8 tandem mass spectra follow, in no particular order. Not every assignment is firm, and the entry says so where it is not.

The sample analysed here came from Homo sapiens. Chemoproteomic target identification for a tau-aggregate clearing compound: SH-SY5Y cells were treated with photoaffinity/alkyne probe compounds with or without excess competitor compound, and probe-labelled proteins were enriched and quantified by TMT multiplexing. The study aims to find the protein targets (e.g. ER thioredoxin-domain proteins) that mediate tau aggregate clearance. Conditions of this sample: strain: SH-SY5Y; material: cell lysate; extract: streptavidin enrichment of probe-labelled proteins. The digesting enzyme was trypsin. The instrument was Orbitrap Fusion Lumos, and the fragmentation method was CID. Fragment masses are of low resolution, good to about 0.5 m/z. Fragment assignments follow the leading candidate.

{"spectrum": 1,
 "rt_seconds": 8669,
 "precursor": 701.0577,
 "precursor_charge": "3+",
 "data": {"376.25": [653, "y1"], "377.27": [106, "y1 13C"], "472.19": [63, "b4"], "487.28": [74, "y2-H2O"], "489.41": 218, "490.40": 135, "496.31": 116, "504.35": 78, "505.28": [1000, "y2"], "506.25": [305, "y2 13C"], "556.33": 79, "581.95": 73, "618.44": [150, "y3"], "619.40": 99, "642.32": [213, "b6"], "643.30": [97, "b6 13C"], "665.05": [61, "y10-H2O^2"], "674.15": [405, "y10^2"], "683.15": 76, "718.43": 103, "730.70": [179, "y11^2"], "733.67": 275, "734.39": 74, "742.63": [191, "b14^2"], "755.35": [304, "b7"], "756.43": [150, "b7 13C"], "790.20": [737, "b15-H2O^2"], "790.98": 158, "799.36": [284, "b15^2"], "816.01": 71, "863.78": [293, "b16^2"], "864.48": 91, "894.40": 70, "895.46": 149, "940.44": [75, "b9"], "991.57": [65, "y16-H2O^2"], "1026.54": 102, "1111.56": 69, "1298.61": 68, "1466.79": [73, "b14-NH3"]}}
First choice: TELQGLIGQLDEVSLEK[TMT6plex] - good
Mods: a TMT 6/10/11-plex tag on K17 | Chemical formula: C89[13C]4H158N21[15N]O32 | Error: -0.2 ppm | Explained intensity: 72% | From protein: BAG family molecular chaperone regulator 5 (BAG5, Q9UL15) | Protein positions: 308-324 | Order taken from the database: T1-Q4, G5-L6, G8-Q9, L10-S14

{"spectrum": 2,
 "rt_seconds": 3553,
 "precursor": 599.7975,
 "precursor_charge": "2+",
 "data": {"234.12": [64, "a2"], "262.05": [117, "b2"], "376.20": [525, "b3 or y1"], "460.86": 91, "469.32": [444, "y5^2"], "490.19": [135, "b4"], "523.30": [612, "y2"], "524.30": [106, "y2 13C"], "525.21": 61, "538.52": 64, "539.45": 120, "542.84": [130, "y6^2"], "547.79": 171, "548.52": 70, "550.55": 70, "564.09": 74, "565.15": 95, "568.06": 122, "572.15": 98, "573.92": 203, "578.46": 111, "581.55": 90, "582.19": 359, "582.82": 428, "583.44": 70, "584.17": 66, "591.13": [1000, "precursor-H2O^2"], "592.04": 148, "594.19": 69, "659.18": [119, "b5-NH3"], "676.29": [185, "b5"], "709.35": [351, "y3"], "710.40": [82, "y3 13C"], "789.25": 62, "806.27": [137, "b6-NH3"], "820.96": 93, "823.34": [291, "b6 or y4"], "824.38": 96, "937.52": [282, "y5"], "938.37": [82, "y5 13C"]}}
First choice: NFNNWM[Oxidation]K[TMT6plex] - firm
Mods: oxidation on M6 and a TMT 6/10/11-plex tag on K7 | Chemical formula: C51[13C]4H80N13[15N]O14S | Error: +0.1 ppm | Explained intensity: 62% | From protein: mRNA cap guanine-N(7) methyltransferase (RNMT, O43148) | Protein positions: 174-180 | Order taken from the database: M6-K7

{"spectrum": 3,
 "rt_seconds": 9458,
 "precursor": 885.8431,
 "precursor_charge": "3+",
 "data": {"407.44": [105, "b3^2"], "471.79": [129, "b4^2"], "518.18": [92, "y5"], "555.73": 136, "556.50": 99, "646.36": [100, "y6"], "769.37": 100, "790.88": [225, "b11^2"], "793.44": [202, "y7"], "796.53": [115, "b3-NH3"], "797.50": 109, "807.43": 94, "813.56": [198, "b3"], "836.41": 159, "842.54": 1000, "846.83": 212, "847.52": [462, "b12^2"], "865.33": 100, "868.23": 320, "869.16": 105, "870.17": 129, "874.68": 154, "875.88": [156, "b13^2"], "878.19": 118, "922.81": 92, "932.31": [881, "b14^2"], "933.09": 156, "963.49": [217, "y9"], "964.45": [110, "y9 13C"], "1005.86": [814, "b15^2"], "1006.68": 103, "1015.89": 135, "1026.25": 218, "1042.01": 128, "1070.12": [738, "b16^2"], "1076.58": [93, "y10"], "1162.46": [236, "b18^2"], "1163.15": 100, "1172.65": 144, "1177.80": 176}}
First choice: [TMT6plex]-LIK[TMT6plex]EPAPDSGLLGLFQGQNSL - firm
Mods: a TMT 6/10/11-plex tag on the N-terminus and a TMT 6/10/11-plex tag on K3 | Chemical formula: C115[13C]8H201N27[15N]2O35 | Error: +1.0 ppm | Explained intensity: 54% | From protein: Isochorismatase domain-containing protein 2 (ISOC2, Q96AB3) | Protein positions: 183-203 | Order taken from the database: L1-K3, P5-L11, G17-Q18, N19-L21

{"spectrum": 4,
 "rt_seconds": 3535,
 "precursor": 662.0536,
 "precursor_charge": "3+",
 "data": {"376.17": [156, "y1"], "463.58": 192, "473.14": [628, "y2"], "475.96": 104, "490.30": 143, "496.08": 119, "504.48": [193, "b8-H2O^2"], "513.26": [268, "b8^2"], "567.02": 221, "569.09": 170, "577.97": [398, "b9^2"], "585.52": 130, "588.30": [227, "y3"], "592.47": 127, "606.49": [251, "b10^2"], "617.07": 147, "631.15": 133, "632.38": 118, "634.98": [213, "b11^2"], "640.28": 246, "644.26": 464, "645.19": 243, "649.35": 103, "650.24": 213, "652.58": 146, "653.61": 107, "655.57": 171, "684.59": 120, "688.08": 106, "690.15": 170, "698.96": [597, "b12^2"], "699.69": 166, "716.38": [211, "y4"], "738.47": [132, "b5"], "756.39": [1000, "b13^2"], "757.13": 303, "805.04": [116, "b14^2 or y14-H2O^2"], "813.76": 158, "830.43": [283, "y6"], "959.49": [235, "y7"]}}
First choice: K[TMT6plex]PALVSTVEGGQDPK[TMT6plex] - tentative or [TMT6plex]-KPALVSTVEGGQDPK[TMT6plex] - tentative
From protein: Protein RRP5 homolog (PDCD11, Q14690) | Protein positions: 707-721

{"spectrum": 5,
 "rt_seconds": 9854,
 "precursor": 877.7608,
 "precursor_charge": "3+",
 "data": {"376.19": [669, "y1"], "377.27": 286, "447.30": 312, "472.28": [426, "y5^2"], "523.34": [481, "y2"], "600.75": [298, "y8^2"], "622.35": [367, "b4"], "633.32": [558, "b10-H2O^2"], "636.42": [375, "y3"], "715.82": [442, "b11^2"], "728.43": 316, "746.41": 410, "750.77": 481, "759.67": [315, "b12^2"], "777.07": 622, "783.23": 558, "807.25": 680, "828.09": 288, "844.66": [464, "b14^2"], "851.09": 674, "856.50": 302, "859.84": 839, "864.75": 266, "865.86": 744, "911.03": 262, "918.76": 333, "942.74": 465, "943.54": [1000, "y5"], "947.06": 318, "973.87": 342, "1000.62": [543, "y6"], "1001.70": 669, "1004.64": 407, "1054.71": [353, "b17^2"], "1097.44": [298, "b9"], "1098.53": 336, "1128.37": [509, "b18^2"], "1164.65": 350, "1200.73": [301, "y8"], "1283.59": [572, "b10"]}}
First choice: [TMT6plex]-GTAYDSSADWFSLGC[Carbamidomethyl]M[Oxidation]LFK[TMT6plex] selected as M+1 - firm
Mods: a TMT 6/10/11-plex tag on the N-terminus, carbamidomethylation on C15, oxidation on M16 and a TMT 6/10/11-plex tag on K19 | Chemical formula: C113[13C]8H178N24[15N]2O35S2 | Explained intensity: 44% | From protein: G protein-coupled receptor kinase 3 (GRK3, P35626) | Protein positions: 365-383 | Order taken from the database: G1-Y4, D5-D9, C15-M16

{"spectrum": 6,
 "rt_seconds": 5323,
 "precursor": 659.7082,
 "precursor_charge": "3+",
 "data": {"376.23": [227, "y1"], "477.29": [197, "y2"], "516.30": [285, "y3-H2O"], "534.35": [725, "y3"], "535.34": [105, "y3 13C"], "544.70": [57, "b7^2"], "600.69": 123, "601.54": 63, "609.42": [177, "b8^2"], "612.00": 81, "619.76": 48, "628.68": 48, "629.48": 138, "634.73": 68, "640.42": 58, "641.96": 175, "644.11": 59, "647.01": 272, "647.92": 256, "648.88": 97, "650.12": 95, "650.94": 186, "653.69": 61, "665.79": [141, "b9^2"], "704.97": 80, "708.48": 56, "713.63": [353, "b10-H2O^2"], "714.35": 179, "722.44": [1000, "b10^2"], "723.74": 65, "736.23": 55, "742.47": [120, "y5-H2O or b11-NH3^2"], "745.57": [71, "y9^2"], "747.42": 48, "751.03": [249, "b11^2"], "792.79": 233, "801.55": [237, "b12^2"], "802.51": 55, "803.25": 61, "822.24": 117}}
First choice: NMEINK[TMT6plex]EELLGTK[TMT6plex] - firm
Mods: a TMT 6/10/11-plex tag on K6 and a TMT 6/10/11-plex tag on K13 | Chemical formula: C80[13C]8H151N19[15N]2O27S | Error: +0.5 ppm | Explained intensity: 59% | From protein: Small ribosomal subunit protein mS35 (MRPS35, P82673) | Protein positions: 275-287 | Order taken from the database: N1-I4, N5-E7

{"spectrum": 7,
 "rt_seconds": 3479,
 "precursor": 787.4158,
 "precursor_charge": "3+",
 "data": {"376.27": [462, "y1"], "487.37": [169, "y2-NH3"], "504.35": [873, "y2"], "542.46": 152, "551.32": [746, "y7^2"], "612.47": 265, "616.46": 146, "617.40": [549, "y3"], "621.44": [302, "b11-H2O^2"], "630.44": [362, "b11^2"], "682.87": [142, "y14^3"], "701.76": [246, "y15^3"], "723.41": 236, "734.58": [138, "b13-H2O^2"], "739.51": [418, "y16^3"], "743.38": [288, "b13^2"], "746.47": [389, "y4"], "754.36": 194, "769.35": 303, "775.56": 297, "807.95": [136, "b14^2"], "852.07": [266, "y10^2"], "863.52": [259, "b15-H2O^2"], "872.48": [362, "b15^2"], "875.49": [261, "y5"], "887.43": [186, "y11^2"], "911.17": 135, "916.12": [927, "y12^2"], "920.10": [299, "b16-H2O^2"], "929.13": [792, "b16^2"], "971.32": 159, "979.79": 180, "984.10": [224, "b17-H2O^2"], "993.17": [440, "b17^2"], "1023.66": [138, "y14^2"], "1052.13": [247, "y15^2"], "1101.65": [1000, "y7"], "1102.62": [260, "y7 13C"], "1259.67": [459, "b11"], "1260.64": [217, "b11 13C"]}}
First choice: GSLGSQGAK[TMT6plex]DEPEEELQK[TMT6plex] - firm
Mods: a TMT 6/10/11-plex tag on K9 and a TMT 6/10/11-plex tag on K18 | Chemical formula: C94[13C]8H168N24[15N]2O37 | Error: -0.7 ppm | Explained intensity: 85% | From protein: Treacle protein (TCOF1, Q13428) | Protein positions: 1406-1423 | Order taken from the database: G1-S2, S5-Q6, K9-E11, P12-E13

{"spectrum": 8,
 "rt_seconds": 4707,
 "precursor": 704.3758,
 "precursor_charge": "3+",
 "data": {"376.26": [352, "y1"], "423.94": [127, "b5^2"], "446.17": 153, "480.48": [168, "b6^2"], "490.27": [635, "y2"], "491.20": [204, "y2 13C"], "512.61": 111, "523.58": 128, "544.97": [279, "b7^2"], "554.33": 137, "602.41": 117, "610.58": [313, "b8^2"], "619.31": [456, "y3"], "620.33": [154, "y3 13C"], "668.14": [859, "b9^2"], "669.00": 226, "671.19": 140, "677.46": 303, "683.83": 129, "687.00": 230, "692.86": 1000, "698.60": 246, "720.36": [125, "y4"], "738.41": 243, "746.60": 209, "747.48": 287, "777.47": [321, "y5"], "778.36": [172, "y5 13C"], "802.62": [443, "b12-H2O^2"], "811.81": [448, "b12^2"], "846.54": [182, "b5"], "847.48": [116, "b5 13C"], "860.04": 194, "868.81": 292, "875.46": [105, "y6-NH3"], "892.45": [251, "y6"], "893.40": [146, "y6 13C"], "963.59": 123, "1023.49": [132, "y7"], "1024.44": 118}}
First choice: IDK[TMT6plex]LM[Oxidation]IEMDGTENK[TMT6plex] - firm
Mods: a TMT 6/10/11-plex tag on K3, oxidation on M5 and a TMT 6/10/11-plex tag on K14 | Chemical formula: C84[13C]8H157N19[15N]2O30S2 | Error: -0.0 ppm | Explained intensity: 58% | From protein: Alpha-enolase (ENO1, P06733) | Protein positions: 90-103 | Order taken from the database: I1-M5